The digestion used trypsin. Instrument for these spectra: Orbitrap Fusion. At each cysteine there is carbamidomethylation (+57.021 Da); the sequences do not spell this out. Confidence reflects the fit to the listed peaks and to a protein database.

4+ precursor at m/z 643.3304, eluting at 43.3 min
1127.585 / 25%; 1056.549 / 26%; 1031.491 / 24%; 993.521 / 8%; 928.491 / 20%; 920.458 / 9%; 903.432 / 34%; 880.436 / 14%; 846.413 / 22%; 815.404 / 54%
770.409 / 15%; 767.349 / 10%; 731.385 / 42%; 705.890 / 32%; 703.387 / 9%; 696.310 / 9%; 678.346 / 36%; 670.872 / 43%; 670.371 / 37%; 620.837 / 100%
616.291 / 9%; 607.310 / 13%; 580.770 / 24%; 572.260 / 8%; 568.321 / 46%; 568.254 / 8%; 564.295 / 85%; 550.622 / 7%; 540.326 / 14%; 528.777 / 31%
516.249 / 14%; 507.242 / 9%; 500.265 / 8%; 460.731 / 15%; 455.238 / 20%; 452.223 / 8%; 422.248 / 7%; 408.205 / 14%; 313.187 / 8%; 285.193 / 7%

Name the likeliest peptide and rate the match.
GFLHLYN(deam)GQEAVLAGALHAMDLTK (0.99)

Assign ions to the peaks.
y(12)^2 (620.837), y(11)^2 (564.295), y(7) (815.404), b(5) (568.321), y(13)^2 isotope (670.872), b(6) (731.385), y(13)^2 (670.371), y(6) (678.346), b(8) (903.432), y(14)^2 (705.890), y(10)^2 (528.777), y(10) (1056.549), y(11) (1127.585), b(10)^2 (580.770), b(9) (1031.491), b(7) (846.413), y(8) (928.491), b(4) (455.238), y(15)^2 (770.409), y(7)^2 (408.205), a(5) (540.326), b(9)^2 (516.249), y(5) (607.310), a(6) (703.387), b(11)^2 (616.291), y(18)^2 (920.458), b(9)-H2O^2 (507.242), b(10)-NH3^2 (572.260), b(8)^2 (452.223), internal-LAGA (313.187), y(9)^2 (500.265)

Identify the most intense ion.
m/z 620.837 corresponds to y(12)^2, i.e. the last 12 residues (LAGALHAMDLTK), charge 2+.